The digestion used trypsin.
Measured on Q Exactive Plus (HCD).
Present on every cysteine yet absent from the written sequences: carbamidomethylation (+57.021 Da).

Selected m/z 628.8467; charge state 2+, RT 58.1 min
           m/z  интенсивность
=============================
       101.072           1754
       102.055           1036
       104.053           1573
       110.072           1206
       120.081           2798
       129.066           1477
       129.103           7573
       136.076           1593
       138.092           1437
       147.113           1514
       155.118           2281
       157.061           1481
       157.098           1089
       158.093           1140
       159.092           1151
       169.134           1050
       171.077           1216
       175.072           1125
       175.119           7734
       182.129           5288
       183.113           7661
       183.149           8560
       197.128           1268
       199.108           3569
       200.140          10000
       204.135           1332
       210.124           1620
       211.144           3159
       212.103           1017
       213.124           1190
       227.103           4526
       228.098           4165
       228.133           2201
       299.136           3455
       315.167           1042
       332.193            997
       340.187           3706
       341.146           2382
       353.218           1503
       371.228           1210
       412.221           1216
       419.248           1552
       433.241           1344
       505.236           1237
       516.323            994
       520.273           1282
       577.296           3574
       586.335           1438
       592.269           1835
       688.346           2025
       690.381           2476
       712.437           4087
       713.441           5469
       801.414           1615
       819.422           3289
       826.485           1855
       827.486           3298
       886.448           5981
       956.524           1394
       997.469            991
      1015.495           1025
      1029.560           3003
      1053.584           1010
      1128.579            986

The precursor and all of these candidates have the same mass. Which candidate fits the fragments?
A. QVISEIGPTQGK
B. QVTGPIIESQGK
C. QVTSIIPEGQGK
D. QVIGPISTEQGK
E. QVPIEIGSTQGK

Best fit: E
b and y ions matched in the spectrum: 6 for A, 5 for B, 5 for C, 5 for D and 10 for E.

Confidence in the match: 0.99
Fragment annotation: a1 at 101.072, E immonium at 102.055, y1-H2O at 129.103, y1 at 147.113, a2 at 200.140, y2 at 204.135, b2-H2O at 210.124, b2 at 228.133, y3-NH3 at 315.167, y3 at 332.193, int PIE at 340.187, y4 at 433.241, y5 at 520.273, y6 at 577.296, y7 at 690.381, y8-H2O at 801.414, y8 at 819.422, y10 at 1029.560